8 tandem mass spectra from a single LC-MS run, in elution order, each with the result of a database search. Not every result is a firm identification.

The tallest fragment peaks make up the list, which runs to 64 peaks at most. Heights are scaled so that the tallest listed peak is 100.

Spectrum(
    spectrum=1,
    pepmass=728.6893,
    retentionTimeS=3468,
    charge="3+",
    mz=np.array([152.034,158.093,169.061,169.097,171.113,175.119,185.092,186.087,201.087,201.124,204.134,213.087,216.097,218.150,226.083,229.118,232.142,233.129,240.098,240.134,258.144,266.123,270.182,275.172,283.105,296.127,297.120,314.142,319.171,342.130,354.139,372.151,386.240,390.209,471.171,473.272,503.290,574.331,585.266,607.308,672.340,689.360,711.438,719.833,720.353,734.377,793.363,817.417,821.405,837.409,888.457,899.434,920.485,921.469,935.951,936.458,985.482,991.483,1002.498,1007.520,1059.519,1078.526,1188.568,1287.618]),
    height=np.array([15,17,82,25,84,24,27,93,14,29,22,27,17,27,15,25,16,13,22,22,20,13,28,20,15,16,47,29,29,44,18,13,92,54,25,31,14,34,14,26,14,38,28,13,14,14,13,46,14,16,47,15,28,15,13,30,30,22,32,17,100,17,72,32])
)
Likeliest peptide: GQQGQAEAAH[Oxidation]QAAVSNFSPAAK
ID confidence: 25%
Close rivals: anything else, 75%
Ions assigned: 186.087 (b2); 386.240 (y4); 169.061 (b2-NH3); 297.120 (b3-NH3); 473.272 (y5); 201.124 (y2-NH3); 314.142 (b3); 920.485 (y9); 218.150 (y2); 991.483 (y20-NH3^2); 240.134 (PAA internal); 258.144 (AVS internal); 354.139 (b4-NH3); 158.093 (a2); 734.377 (y7); 672.340 (y13^2); 821.405 (y8); 935.951 (y19^2)

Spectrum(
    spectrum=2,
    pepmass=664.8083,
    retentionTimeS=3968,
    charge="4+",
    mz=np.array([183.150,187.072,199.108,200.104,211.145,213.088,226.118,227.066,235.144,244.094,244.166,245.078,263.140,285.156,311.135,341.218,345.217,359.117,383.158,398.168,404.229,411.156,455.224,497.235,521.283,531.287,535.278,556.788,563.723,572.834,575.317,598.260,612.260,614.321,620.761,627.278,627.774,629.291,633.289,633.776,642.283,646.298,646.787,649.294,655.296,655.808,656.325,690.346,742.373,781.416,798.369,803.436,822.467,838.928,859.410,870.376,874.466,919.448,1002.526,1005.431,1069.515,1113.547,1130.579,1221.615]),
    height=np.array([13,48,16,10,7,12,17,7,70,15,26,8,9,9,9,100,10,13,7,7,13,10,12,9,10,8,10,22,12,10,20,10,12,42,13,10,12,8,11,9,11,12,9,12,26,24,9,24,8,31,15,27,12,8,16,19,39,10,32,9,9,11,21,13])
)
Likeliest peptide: YVGGIGVHAYQDGETDNHLDETHK at M+1
ID confidence: 60%
Close rivals: anything else, 40%
Ions assigned: 235.144 (a2); 798.369 (y22^3); 612.260 (y5-NH3); 497.235 (y8^2); 1005.431 (y17^2); 263.140 (b2); 629.291 (y5); 742.373 (y6)

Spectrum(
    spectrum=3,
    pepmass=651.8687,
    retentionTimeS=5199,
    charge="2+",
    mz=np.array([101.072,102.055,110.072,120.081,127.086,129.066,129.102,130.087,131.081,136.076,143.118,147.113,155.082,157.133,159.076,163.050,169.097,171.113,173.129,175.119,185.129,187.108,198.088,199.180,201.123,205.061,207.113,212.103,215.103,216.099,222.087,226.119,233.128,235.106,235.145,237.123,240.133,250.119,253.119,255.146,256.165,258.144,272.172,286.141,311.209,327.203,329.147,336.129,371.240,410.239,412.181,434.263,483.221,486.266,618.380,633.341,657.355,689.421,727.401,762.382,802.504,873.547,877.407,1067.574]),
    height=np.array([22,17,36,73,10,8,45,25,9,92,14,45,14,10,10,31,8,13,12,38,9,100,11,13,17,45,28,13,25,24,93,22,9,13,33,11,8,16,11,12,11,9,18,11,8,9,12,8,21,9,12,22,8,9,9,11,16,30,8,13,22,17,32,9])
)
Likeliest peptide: DVNTAIAAIK[Carboxymethyl]TK
ID confidence: 75%
Close rivals: anything else, 25%
Ions assigned: 187.108 (a2); 129.102 (y1-H2O); 147.113 (y1); 689.421 (y6); 130.087 (y1-NH3); 215.103 (b2); 434.263 (y3); 802.504 (y7); 873.547 (y8); 329.147 (b3); 412.181 (b4-H2O); 256.165 (AIA internal); 327.203 (AIAA internal); 618.380 (y5); 483.221 (b5-H2O)

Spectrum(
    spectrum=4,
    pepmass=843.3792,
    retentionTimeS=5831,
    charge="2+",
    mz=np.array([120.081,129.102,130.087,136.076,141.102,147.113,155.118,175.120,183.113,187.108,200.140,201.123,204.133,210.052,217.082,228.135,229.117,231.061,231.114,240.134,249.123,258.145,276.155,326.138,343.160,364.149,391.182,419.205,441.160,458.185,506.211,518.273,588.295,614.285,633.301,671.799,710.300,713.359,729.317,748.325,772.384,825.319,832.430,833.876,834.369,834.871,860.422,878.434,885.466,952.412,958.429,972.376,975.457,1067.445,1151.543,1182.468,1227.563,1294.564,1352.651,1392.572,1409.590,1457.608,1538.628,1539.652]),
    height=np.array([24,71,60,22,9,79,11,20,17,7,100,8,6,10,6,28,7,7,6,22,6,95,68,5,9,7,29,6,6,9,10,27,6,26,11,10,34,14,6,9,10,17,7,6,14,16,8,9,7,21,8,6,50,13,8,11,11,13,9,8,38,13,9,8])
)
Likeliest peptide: no confident match

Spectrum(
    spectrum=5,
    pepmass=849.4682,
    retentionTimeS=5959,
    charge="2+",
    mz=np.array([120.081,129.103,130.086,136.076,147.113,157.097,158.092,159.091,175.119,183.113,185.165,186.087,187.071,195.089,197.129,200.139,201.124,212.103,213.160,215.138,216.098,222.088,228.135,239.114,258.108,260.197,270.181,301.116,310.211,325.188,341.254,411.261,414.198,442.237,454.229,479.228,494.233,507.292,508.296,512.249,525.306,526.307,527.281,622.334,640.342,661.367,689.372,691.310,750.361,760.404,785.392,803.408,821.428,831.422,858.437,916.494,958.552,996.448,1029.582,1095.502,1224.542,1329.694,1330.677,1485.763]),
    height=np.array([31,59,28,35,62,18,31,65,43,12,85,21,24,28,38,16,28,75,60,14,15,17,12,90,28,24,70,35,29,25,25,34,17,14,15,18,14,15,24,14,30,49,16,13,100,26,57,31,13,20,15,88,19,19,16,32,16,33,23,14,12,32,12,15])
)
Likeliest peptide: IVGVN[Deamidated]GQLIYPTTGHK
ID confidence: 90%
Close rivals: IVGVNGQ[Deamidated]LIYPTTGHK, 5%
These differ only in where the modification sits.
Ions assigned (first sequence): 640.342 (y6); 803.408 (y7); 185.165 (a2); 270.181 (b3); 147.113 (y1); 213.160 (b2); 129.103 (y1-H2O); 301.116 (N[Deamidated]GQ internal); 136.076 (Imm-Y); 916.494 (y8); 1329.694 (y12); 130.086 (y1-NH3); 1029.582 (y9); 414.198 (N[Deamidated]GQL internal); 785.392 (y7-H2O); 1485.763 (y14); 494.233 (PTTGH internal); 442.237 (y4); 622.334 (y6-H2O)

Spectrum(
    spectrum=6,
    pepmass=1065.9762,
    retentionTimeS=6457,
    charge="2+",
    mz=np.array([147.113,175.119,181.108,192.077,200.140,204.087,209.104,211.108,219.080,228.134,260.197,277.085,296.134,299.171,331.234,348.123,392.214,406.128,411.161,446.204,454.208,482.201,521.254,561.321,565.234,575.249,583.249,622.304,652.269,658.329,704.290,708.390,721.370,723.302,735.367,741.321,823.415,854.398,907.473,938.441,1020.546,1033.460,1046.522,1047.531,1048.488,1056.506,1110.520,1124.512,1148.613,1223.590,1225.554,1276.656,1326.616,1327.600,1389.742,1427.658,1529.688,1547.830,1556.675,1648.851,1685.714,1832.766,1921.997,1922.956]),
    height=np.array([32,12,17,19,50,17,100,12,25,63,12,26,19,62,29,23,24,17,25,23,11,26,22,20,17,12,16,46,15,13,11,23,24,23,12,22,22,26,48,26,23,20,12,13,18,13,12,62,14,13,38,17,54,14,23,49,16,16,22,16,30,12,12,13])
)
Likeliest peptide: NLAM[Oxidation]EETTTGEDDFTEAIK
ID confidence: 99%
Close rivals: none close
Ions assigned: 228.134 (b2); 1124.512 (y10); 299.171 (b3); 1326.616 (y12); 200.140 (a2); 1427.658 (y13); 1225.554 (y11); 147.113 (y1); 1685.714 (y15); 331.234 (y3); 277.085 (M[Oxidation]E internal); 938.441 (y8); 219.080 (AM[Oxidation] internal); 708.390 (y6); 348.123 (AM[Oxidation]E internal); 446.204 (b4); 823.415 (y7); 1556.675 (y14); 561.321 (y5); 406.128 (M[Oxidation]EE internal); 575.249 (b5); 260.197 (y2); 211.108 (b2-NH3); 1832.766 (y16); 704.290 (b6)

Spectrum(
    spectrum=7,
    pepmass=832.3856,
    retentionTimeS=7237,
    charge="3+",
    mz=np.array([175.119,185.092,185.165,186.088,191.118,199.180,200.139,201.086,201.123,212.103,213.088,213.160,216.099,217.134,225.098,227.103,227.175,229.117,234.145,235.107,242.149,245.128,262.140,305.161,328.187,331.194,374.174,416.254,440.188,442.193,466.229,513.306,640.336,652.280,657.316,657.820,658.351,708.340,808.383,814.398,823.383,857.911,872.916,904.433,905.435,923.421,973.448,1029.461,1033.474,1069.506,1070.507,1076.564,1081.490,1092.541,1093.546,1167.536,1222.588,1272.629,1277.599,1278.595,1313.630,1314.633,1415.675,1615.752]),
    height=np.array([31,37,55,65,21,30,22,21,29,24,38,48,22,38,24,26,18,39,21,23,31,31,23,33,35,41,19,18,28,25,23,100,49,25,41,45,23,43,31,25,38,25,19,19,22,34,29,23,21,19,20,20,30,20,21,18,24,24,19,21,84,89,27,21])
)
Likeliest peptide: GGAFSQTTEAETPFGFGRGEGFDK at M+2
ID confidence: 85%
Close rivals: anything else, 15%
Ions assigned: 1314.633 (y12 M+1); 1313.630 (y12); 186.088 (b3); 657.820 (y12^2 M+1); 657.316 (y12^2); 973.448 (y18^2); 262.140 (y2); 466.229 (y4); 1070.507 (y10 M+1); 1069.506 (y10)

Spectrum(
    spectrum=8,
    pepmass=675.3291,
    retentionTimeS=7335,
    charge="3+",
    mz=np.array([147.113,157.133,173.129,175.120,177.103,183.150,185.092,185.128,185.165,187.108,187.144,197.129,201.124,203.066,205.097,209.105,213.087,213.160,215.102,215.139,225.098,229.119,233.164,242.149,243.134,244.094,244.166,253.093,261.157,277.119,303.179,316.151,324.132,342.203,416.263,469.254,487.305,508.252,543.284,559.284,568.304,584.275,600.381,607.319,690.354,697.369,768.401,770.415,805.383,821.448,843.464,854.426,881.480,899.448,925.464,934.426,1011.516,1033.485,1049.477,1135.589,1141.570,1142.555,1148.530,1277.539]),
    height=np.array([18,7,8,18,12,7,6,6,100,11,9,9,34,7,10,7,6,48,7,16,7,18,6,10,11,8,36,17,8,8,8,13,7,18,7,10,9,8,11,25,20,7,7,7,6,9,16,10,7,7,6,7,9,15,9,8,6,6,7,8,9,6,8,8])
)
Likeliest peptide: SDLVDVQSMGM[Oxidation]QDLAIQR at M+2
ID confidence: 55%
Close rivals: SDLVDVQSM[Oxidation]GMQDLAIQR at M+2, 35%
These differ only in where the modification sits.
Ions assigned (first sequence): 175.120 (y1); 316.151 (b3); 487.305 (y4); 303.179 (y2); 203.066 (b2); 600.381 (y5); 416.263 (y3); 843.464 (y7)

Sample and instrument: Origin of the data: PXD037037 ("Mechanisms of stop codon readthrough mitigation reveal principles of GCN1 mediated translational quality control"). Species in the dataset: Caenorhabditis elegans and Homo sapiens. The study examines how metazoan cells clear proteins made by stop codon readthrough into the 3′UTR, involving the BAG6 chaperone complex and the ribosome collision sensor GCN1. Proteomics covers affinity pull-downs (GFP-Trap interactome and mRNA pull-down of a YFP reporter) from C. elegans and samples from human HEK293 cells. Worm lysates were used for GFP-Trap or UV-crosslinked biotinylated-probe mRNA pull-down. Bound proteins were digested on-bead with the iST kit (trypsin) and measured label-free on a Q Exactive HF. The protein sample was treated with trypsin for digestion. Precursors were fragmented using HCD; instrument: Q Exactive HF.